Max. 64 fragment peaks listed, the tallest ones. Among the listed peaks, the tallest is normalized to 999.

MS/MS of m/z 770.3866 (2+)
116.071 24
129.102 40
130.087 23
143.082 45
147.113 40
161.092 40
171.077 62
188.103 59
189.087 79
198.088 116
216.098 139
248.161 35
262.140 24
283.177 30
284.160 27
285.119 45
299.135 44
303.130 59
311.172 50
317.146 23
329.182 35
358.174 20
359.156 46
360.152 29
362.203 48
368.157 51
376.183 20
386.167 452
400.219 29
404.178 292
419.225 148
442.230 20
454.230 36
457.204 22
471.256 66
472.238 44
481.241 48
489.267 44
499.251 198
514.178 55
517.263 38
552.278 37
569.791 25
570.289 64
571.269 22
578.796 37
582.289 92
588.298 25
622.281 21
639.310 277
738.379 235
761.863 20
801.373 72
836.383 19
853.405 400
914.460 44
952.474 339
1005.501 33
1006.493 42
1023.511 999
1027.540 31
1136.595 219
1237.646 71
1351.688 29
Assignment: STNTIAVDVGYGNTK
Confidence in the match: 99%
Other candidates: none close
PTMs: none | Calculated monoisotopic mass: 1538.7577 Da | Error: +0.6 ppm | Backbone bonds with an ion: 13 of 14 | Protein match: PRTRC system protein D (PHG330, Q7WX12) | Protein positions: 2-16 | Protein's organism: Cupriavidus necator | Order taken from the database: S1-T2
Peak assignments:
| m/z | ion |
|---|---|
| 129.10 | y1-H2O |
| 130.09 | y1-NH3 |
| 147.11 | y1 |
| 161.09 | a2 |
| 171.08 | b2-H2O |
| 188.10 | internal-TN-CO |
| 189.09 | b2 |
| 198.09 | internal-TN-H2O |
| 216.10 | internal-TN |
| 248.16 | y2 |
| 285.12 | b3-H2O |
| 299.14 | internal-TNT-H2O |
| 303.13 | b3 |
| 311.17 | internal-NTI-H2O |
| 317.15 | internal-TNT |
| 329.18 | internal-NTI |
| 362.20 | y3 |
| 376.18 | a4 |
| 386.17 | b4-H2O |
| 400.22 | internal-NTIA |
| 404.18 | b4 |
| 419.23 | y4 |
| 489.27 | a5 |
| 499.25 | b5-H2O |
| 517.26 | b5 |
| 570.29 | b6-H2O |
| 571.27 | b6-NH3 |
| 582.29 | y5 |
| 588.30 | b6 |
| 622.28 | y6-NH3 |
| 639.31 | y6 |
| 738.38 | y7 |
| 836.38 | y8-NH3 |
| 853.41 | y8 |
| 952.47 | y9 |
| 1005.50 | y10-H2O |
| 1006.49 | y10-NH3 |
| 1023.51 | y10 |
| 1136.60 | y11 |
| 1237.65 | y12 |
| 1351.69 | y13 |

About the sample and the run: Species: Cupriavidus necator H16. Recorded for this sample: strain: H16 (DSM 428); genome: GCA_000009285.2; material: whole cells; setting: chemostat steady state; medium: minimal medium, ammonium limitation (fructose carbon source); dilution rate: 0.25 per hour. Protein digestion was performed with trypsin. Setup: Q Exactive HF, HCD.